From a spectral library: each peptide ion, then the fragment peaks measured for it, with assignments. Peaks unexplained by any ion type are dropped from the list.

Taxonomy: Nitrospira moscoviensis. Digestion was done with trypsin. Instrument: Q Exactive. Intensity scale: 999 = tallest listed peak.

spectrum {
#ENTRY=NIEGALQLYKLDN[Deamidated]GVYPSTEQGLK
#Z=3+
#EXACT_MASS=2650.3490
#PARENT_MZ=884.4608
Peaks
m/z 185.1289 I 42 internal AL
m/z 186.0880 I 49 internal QG
m/z 200.1399 I 999 a2+
m/z 211.1081 I 43 b2-NH3+
m/z 215.1394 I 45 internal IE-CO
m/z 228.1348 I 291 b2+
m/z 240.0986 I 44 internal EQ-H2O
m/z 242.1503 I 164 internal LQ
m/z 243.1340 I 43 internal IE
m/z 249.1605 I 117 internal LY-CO
m/z 258.1092 I 85 internal EQ
m/z 277.1552 I 61 internal LY
m/z 292.1671 I 55 internal YK
m/z 299.1733 I 37 internal QGL
m/z 317.2203 I 59 y3+
m/z 355.2365 I 37 internal LQL
m/z 357.1773 I 74 b3+
m/z 370.2102 I 47 internal GALQ
m/z 371.1957 I 38 internal IEGA
m/z 415.1861 I 44 internal PSTE
m/z 427.2703 I 42 y4-H2O+
m/z 428.2534 I 63 y4-NH3+
m/z 430.2308 I 83 y8++
m/z 445.2774 I 91 y4+
m/z 468.2137 I 49 b5-NH3+
m/z 485.2397 I 66 b5+
m/z 574.3223 I 53 y5+
m/z 675.3703 I 54 y6+
m/z 762.4036 I 90 y7+
m/z 841.4382 I 53 y8-H2O+
m/z 842.4394 I 55 y8-NH3+
m/z 859.4534 I 599 y8+
m/z 1022.5165 I 249 y9+
m/z 1121.5945 I 34 y10+
m/z 1178.6046 I 195 y11+
m/z 1293.6442 I 79 y12+
m/z 1408.6608 I 76 y13+
m/z 1521.7441 I 60 y14+
m/z 1649.8496 I 38 y15+
}
P(correct): 99%